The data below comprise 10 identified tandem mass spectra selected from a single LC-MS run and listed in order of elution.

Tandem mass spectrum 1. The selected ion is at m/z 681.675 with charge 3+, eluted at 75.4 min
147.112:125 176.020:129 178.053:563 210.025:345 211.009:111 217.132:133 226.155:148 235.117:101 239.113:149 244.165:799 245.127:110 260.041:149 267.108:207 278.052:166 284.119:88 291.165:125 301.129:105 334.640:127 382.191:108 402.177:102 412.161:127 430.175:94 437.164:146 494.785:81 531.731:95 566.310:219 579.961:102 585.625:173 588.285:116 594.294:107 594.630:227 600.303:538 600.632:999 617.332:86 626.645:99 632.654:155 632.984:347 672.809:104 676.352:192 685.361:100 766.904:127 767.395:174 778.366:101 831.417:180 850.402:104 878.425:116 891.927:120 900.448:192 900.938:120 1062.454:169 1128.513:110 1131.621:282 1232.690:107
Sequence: FPHEYHTPTSRFPTTPK (confidence 90%)
Formula: C95H135N25O26
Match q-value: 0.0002
Order not shown by the fragments: H6-T7, P8-T15
Marked peaks:
mz,ion
147.112,y(1)
217.132,a(2)
226.155,y(2)-H2O
244.165,y(2)
245.127,b(2)
382.191,b(3)
402.177,internal YHT
566.310,y(10) 2+
600.303,y(15) 3+
600.632,y(15) 3+ isotope
632.654,y(16) 3+
632.984,y(16) 3+ isotope
676.352,y(12)-H2O 2+
685.361,y(12) 2+
766.904,y(13) 2+
831.417,y(14) 2+
891.927,b(15)-NH3 2+
1131.621,y(10)

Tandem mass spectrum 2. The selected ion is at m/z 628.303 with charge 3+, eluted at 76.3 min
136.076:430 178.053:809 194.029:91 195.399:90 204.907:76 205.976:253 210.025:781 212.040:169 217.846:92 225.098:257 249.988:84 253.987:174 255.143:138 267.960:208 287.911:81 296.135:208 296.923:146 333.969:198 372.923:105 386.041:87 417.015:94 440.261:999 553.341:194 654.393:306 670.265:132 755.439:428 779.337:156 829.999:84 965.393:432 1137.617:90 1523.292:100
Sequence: SHAPAADEADYTTIPAPR (confidence 90%)
Formula: C81H123N23O29
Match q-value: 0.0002
Order not shown by the fragments: S1-H2, P4-E8, A9-D10, P15-R18
Marked peaks:
mz,ion
136.076,imm Y
225.098,b(2)
255.143,y(2)-NH3
296.135,b(3)
440.261,y(4)
553.341,y(5)
654.393,y(6)
755.439,y(7)
779.337,b(8)
965.393,b(10)

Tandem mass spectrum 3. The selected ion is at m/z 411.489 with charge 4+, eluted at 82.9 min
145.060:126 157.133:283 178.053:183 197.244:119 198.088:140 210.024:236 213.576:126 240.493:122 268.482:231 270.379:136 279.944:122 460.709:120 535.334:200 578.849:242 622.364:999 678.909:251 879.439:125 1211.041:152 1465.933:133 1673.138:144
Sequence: GSAALSSAIRQLGQKR (confidence 90%)
Formula: C68H123N25O22
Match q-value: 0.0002
Order not shown by the fragments: G1-S2, A8-R16
Marked peaks:
mz,ion
145.060,b(2)
198.088,b(3)-H2O
535.334,y(9) 2+
578.849,y(10) 2+
622.364,y(11) 2+
678.909,y(12) 2+

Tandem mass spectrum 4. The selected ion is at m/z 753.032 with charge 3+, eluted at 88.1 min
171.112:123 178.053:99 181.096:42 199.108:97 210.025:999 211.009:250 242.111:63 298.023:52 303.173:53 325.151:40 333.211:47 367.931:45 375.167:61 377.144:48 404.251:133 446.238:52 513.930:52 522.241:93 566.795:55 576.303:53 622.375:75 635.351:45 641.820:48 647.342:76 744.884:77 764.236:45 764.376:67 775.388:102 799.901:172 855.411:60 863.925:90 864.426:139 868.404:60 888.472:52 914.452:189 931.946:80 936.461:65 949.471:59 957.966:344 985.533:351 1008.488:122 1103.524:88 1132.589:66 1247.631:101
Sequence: SGPTSTQAEEAVQSFDYKRR (confidence 90%)
Formula: C95H149N29O35
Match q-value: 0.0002
Order not shown by the fragments: S1-P3, E9-D16, Y17-R20
Marked peaks:
mz,ion
242.111,b(3)
303.173,y(4)-NH3 2+
325.151,b(4)-H2O
622.375,y(4)
764.376,y(12) 2+
799.901,y(13) 2+
855.411,y(14)-NH3 2+
863.925,y(14) 2+
864.426,y(14) 2+ isotope
914.452,y(15) 2+
957.966,y(16) 2+
1008.488,y(17) 2+

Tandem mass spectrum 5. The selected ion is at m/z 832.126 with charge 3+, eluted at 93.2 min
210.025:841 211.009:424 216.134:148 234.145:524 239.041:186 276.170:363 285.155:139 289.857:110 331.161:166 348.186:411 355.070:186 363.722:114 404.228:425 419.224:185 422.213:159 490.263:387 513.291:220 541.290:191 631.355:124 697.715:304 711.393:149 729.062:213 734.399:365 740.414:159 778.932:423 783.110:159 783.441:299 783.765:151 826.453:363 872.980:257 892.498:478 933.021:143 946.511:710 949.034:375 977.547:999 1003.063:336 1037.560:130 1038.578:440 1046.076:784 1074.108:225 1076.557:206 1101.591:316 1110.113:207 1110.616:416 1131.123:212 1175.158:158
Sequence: FKQHGIQVGPVRAPATGFIAANSK (confidence 99%)
Formula: C113H180N34O30
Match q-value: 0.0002
Order not shown by the fragments: F1-K2, Q7-V8, G9-A13, P14-G17, S23-K24
Marked peaks:
mz,ion
216.134,y(2)-H2O
234.145,y(2)
276.170,b(2)
285.155,internal QVG
331.161,y(3)-NH3
348.186,y(3)
404.228,b(3)
419.224,y(4)
490.263,y(5)
513.291,a(4)
541.290,b(4)
697.715,y(21) 3+
711.393,b(6)
778.932,y(16) 2+
826.453,p-NH3 3+
872.980,b(17) 2+
892.498,y(18) 2+
946.511,b(18) 2+
949.034,y(19) 2+
977.547,y(20) 2+
1003.063,b(19) 2+
1037.560,y(21)-NH3 2+
1038.578,b(20) 2+
1046.076,y(21) 2+
1074.108,b(21) 2+
1076.557,y(11)
1101.591,y(22)-NH3 2+
1110.113,y(22) 2+
1110.616,y(22) 2+ isotope
1131.123,b(22) 2+

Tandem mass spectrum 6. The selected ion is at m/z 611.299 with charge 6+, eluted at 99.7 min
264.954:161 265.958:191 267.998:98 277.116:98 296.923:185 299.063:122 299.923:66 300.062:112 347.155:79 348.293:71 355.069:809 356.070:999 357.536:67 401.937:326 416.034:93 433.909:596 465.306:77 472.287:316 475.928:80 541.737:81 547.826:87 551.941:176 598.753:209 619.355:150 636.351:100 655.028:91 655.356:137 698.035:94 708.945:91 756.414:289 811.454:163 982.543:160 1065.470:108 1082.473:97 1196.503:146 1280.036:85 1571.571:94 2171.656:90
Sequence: MGPTSHVNEENVEFEGPSTPTRGDLPKHFPTVR (confidence 90%)
Formula: C159H244N46O52S
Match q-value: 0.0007
Order not shown by the fragments: M1-E10, V12-F14, G16-D24, L25-K27, P30-R33
Marked peaks:
mz,ion
472.287,y(4)
541.737,b(10) 2+
547.826,y(9) 2+
598.753,b(11) 2+
619.355,y(5)
655.028,y(18) 3+
655.356,y(18) 3+ isotope
698.035,y(19) 3+
756.414,y(6)
1196.503,b(11)

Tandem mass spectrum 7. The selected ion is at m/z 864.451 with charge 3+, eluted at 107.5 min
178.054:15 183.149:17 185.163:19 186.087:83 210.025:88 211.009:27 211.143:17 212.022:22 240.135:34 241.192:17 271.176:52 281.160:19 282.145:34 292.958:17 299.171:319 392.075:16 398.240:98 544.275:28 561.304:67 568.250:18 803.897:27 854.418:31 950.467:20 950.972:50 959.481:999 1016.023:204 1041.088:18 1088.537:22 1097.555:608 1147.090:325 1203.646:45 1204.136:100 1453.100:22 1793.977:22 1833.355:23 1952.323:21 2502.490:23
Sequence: NALVYIPITTNRGSC[Carbamidomethyl]GALNSNTVR (confidence 90%)
Formula: C109H183N35O36S
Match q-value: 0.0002
Order not shown by the fragments: N1-A2, P7-I8, T10-R24
Marked peaks:
mz,ion
183.149,internal IP-CO
186.087,b(2)
211.143,internal IP
271.176,a(3)
281.160,b(3)-H2O
282.145,b(3)-NH3
299.171,b(3)
398.240,b(4)
544.275,b(5)-NH3
561.304,b(5)
803.897,y(15) 2+
854.418,y(16) 2+
950.972,y(18)-NH3 2+
959.481,y(18) 2+
1016.023,y(19) 2+
1097.555,y(20) 2+
1147.090,y(21) 2+

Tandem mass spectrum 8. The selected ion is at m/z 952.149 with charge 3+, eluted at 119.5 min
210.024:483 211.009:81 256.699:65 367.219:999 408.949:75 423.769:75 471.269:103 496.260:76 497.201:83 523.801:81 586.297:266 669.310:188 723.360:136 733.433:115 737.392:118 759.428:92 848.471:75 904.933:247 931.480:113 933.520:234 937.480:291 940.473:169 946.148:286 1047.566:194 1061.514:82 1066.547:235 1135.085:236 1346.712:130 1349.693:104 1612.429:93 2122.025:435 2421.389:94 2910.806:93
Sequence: NTVRDHPTTGEELTQEVVDTIRTSR (confidence 90%)
Formula: C117H196N38O45
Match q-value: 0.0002
Order not shown by the fragments: N1-R4, P7-E12, L13-E16, T20-R25
Marked peaks:
mz,ion
367.219,y(6) 2+
471.269,b(4)
523.801,y(9) 2+
586.297,b(5)
669.310,b(12) 2+
723.360,b(6)
733.433,y(6)
759.428,y(13) 2+
848.471,y(7)
904.933,b(16) 2+
946.148,p-H2O 3+
1061.514,b(19) 2+
1066.547,y(19) 2+
1135.085,y(20) 2+
2122.025,b(19)

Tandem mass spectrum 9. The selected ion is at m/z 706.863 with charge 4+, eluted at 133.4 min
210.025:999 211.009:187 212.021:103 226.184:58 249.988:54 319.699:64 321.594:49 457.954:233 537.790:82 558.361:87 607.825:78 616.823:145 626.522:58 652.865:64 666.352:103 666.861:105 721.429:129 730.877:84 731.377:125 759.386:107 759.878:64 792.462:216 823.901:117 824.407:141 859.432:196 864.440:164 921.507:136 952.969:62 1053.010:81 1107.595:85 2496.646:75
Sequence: HGEIREAAPLTGVEGEAWEAYVALQK (confidence 90%)
Formula: C126H194N34O40
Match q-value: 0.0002
Order not shown by the fragments: H1-A8, P9-L10, T11-G12, V22-K26
Marked peaks:
mz,ion
537.790,b(10) 2+
558.361,y(5)
607.825,b(12)-H2O 2+
616.823,b(12) 2+
666.352,b(13) 2+
721.429,y(6)
730.877,b(14) 2+
731.377,b(14) 2+ isotope
759.386,b(15) 2+
792.462,y(7)
823.901,b(16) 2+
824.407,b(16) 2+ isotope
859.432,b(17) 2+
864.440,b(8)
921.507,y(8)
1107.595,y(9)

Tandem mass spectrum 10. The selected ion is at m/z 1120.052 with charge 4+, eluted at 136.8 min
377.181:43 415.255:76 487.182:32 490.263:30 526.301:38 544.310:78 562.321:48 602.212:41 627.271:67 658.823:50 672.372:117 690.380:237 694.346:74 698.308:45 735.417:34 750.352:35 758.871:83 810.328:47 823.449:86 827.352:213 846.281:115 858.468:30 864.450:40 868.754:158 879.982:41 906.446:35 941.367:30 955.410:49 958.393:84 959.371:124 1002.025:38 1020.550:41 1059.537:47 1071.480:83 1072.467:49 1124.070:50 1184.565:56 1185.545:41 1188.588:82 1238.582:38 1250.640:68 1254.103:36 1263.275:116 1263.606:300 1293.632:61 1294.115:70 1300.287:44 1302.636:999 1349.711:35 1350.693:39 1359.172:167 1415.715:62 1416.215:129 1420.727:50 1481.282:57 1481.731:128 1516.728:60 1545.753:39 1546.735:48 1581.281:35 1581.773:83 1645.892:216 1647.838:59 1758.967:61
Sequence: VTLTFQPASENQAEMLLPMEEDEDIPKAVETGVEMSTLRK (confidence 99%)
Formula: C192H314N48O68S3
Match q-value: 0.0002
Order not shown by the fragments: V1-T4, P7-A8, S9-N11, M19-E20, E23-D24, P26-A28, E30-T31, G32-V33, M35-K40
Marked peaks:
mz,ion
377.181,internal TFQ
415.255,b(4)
487.182,internal PMEE
490.263,internal LTFQ
544.310,b(5)-H2O
562.321,b(5)
602.212,internal PMEED
627.271,internal PASENQ
672.372,b(6)-H2O
690.380,b(6)
735.417,y(6)
823.449,y(15) 2+
858.468,b(8)
864.450,y(7)
868.754,y(23) 3+
879.982,y(16) 2+
906.446,y(24) 3+
1002.025,y(18) 2+
1020.550,y(9)
1059.537,y(19) 2+
1124.070,y(20) 2+
1188.588,b(11)
1250.640,y(11)
1254.103,y(22) 2+
1263.275,y(34) 3+
1263.606,y(34) 3+ isotope
1293.632,y(23)-H2O 2+
1294.115,y(23)-NH3 2+
1302.636,y(23) 2+
1349.711,y(12)
1359.172,y(24) 2+
1415.715,y(25) 2+
1416.215,y(25) 2+ isotope
1516.728,b(14)
1545.753,y(27) 2+
1581.281,y(28) 2+
1581.773,y(28) 2+ isotope
1645.892,y(15)
1758.967,y(16)

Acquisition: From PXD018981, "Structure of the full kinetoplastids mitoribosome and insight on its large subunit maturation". The study's record names Leishmania tarentolae and Trypanosoma cruzi cruzi. The protease used was trypsin. Spectra were acquired on Q Exactive.